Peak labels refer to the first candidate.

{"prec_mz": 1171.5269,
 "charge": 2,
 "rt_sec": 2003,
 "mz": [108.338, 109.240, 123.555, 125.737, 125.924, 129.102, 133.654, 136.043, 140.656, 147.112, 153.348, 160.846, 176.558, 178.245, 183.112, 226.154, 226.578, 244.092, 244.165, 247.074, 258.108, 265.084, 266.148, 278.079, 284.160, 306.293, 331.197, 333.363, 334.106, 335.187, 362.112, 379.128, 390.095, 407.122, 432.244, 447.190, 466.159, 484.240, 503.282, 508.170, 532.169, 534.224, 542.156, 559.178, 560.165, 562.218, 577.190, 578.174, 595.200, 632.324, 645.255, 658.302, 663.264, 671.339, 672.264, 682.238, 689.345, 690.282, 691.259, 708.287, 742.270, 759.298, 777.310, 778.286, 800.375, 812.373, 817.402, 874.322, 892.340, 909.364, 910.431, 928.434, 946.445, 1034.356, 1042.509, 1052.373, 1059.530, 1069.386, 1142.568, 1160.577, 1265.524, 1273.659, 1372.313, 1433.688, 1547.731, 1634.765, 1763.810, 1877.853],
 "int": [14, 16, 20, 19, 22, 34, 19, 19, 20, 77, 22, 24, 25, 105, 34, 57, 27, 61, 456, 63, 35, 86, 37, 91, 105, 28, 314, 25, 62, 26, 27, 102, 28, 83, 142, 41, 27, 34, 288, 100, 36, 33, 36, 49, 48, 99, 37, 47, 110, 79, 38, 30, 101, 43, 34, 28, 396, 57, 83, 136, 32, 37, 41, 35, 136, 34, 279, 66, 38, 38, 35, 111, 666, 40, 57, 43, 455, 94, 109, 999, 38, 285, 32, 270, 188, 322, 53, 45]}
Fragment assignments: 129.102: y1-18, 147.112: y1, 183.112: b2-18, 226.154: y2-18, 244.092: int(NE), 244.165: y2, 247.074: int(TM(diox)-18), 258.108: int(EQ), 265.084: int(TM(diox)), 278.079: int(M(diox)N), 284.160: b3-18, 331.197: y3, 362.112: int(SNC(cam)), 379.128: int(TM(diox)N), 407.122: int(M(diox)NE), 432.244: y4, 447.190: b4-18, 466.159: int(STM(diox)N), 503.282: y5, 508.170: int(TM(diox)NE), 562.218: b5-17, 632.324: y6, 671.339: y7-18, 689.345: y7, 690.282: b6-18, 691.259: b6-17, 708.287: b6, 777.310: b7-18, 778.286: b7-17, 800.375: y8-17, 817.402: y8, 892.340: b8-17, 909.364: b8, 928.434: y9-18, 946.445: y9, 1042.509: y10-17, 1052.373: b9-17, 1059.530: y10, 1069.386: b9, 1142.568: y11-18, 1160.577: y11, 1273.659: y12, 1433.688: y13, 1547.731: y14, 1634.765: y15, 1763.810: y16, 1877.853: y17
Leading candidate: LSTM(diox)NESNC(cam)ITLEQGEATSPK
Estimated probability: 0.90
Modifications: dioxidation on M4 and carbamidomethylation on C9
Chemical formula: C93H156N26O40S2
Calculated mass: 2341.0414 Da
Matched intensity: 83%
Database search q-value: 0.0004
Observed mass: 2341.039 Da
Stretches of unproven order: L1-M4

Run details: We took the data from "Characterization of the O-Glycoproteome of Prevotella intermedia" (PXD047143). Biological source: Prevotella intermedia ATCC 25611 = DSM 20706. Sample details: strain: ATCC 25611. The peptides come from proteins digested with trypsin. Measured on Orbitrap Fusion Lumos.